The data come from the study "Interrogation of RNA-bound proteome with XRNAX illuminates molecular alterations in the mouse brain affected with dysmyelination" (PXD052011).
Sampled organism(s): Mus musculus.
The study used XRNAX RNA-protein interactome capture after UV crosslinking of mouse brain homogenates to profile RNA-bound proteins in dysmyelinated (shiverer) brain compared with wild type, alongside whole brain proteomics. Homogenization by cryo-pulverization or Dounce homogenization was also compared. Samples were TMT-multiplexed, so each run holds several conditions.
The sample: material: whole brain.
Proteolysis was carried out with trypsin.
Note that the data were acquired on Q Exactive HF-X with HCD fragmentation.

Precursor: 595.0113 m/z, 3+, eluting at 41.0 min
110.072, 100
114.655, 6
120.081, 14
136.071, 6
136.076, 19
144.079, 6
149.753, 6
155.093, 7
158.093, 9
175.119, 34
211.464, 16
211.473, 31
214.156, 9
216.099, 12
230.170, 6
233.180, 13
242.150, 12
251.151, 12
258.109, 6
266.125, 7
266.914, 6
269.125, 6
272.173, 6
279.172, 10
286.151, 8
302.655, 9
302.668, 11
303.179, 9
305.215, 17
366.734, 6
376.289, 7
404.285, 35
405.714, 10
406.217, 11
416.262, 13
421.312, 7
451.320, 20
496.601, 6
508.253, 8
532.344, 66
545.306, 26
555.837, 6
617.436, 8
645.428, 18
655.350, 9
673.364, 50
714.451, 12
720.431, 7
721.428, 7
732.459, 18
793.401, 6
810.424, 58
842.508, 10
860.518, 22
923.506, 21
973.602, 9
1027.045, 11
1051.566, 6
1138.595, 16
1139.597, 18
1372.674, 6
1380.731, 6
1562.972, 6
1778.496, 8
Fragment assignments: 110.072 = immonium H; 158.093 = y1-NH3; 175.119 = y1; 214.156 = int(QI-CO); 216.099 = int(SQ); 242.150 = int(QI); 251.151 = int(LH); 258.109 = int(QE); 266.125 = int(HQ); 286.151 = y2-NH3; 303.179 = y2; 305.215 = cleaved tag; 376.289 = a1; 404.285 = b1; 405.714 = y6^2; 416.262 = y3; 508.253 = int(LHQE); 532.344 = b2; 545.306 = y4; 555.837 = b7^2; 617.436 = a3; 645.428 = b3; 655.350 = y5-H2O; 673.364 = y5; 714.451 = b4-H2O; 732.459 = b4; 793.401 = y6-NH3; 810.424 = y6; 842.508 = b5-H2O; 860.518 = b5; 923.506 = y7; 973.602 = b6; 1051.566 = y8; 1138.595 = y9; 1139.597 = y9 isotope
Sequence: (tmtpro)-VQISQLHQEIQR (99%)
Mods: a TMTpro tag on the N-terminus
Molecular formula: C71[13C]7H132N22[15N]2O23
Precursor mass error: +2.7 ppm
Matched intensity: 71%
Bond coverage: 11 of 11
Precursor neutral mass: 1782.012 Da
Residues whose order the peaks leave open: none